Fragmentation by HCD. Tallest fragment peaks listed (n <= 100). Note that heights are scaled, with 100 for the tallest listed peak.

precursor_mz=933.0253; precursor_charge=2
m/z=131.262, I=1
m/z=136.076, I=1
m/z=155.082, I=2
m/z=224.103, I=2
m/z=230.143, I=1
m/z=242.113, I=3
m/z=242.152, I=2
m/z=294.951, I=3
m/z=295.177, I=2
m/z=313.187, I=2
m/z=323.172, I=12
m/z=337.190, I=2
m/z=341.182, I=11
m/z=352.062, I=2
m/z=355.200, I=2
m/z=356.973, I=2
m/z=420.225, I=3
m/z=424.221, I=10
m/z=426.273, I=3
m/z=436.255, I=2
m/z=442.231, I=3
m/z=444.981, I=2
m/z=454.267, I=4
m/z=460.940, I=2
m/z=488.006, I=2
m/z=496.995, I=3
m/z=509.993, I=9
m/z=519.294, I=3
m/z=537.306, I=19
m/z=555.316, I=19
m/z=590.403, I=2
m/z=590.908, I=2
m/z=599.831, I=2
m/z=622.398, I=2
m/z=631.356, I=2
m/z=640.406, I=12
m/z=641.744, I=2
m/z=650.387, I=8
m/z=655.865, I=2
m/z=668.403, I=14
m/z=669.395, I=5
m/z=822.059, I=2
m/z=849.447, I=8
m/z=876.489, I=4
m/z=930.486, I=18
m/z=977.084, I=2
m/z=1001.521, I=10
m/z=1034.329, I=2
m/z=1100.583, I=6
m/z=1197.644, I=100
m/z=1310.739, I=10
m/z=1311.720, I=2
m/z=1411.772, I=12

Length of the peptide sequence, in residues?
19 residues.

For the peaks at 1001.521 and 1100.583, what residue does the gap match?
The gap amounts to 99.062; the matching residue is valine (V) at residue mass 99.068.

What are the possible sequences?
IPGSVTLPVAPMAATGQVR
How sure: confident, 99%

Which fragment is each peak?
mz,ion
155.082,internal-PG
224.103,internal-PGS-18
242.113,internal-PGS
337.190,b4-18
341.182,internal-PGSV
355.200,b4
426.273,a5
436.255,b5-18
442.231,internal-PGSVT
454.267,b5
537.306,b6-18
555.316,b6
631.356,y6
640.406,a7
650.387,b7-18
655.865,y13(2+)
668.403,b7
876.489,y18(2+)
930.486,y9
1001.521,y10
1100.583,y11
1197.644,y12
1310.739,y13
1411.772,y14

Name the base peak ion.
Identity of m/z 1197.644: y12 - the last 12 residues (PVAPMAATGQVR), charge 1+.

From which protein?
Aryl hydrocarbon receptor nuclear translocator 2 (ARNT2, Q9HBZ2), residues 16 to 34.

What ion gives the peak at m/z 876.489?
m/z: 876.489 | Ion: y18(2+) | Description: the last 18 residues (PGSVTLPVAPMAATGQVR), charge 2+